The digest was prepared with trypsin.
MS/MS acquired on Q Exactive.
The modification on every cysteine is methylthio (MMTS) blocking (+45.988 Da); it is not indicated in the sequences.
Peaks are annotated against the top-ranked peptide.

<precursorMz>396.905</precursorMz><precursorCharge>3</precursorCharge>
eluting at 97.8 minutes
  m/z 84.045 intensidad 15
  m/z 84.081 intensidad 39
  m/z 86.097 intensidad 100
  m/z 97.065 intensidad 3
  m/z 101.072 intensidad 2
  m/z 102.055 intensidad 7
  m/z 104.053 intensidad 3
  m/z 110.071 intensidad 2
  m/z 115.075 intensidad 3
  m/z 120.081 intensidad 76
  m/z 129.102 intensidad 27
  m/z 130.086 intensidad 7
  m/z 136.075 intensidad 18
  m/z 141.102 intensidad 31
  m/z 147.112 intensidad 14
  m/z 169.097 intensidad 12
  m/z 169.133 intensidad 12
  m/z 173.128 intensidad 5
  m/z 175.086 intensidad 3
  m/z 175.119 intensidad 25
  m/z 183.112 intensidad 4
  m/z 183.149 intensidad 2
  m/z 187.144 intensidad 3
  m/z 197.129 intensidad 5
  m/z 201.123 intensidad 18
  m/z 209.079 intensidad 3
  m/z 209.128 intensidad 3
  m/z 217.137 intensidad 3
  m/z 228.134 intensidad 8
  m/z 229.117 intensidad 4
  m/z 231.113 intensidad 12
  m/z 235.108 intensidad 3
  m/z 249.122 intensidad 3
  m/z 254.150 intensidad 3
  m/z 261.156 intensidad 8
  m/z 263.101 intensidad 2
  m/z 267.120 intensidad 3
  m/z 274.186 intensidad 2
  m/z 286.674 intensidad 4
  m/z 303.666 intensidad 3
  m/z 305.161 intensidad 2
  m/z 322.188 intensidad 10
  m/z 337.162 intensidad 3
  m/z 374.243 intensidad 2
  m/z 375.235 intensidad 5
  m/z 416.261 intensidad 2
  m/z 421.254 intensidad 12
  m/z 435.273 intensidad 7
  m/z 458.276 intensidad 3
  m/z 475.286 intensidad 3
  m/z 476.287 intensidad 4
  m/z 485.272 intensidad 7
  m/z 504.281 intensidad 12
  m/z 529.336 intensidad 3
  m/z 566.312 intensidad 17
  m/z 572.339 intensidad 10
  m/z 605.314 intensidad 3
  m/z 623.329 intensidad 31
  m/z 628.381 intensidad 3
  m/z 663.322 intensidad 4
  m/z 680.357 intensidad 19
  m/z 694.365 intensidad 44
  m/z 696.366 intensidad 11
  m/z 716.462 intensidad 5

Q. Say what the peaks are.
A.
| m/z | ion |
|---|---|
| 147.112 | y1 |
| 261.156 | y2 |
| 374.243 | y3 |
| 475.286 | y4 |
| 572.339 | y5 |
| 286.674 | y5^2 |
| 504.281 | b4 |
| 129.102 | y1-H2O |
| 130.086 | y1-NH3 |
| 476.287 | a4 |
| 84.045 | imm(E-H2O) |
| 84.081 | imm(K-NH3) |
| 86.097 | imm(L/I) |
| 102.055 | imm(E) |
| 120.081 | imm(F) |

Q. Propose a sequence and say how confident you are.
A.
1. KVEFLPTLNK: 0.99

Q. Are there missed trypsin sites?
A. Yes: after K1 (1 in all).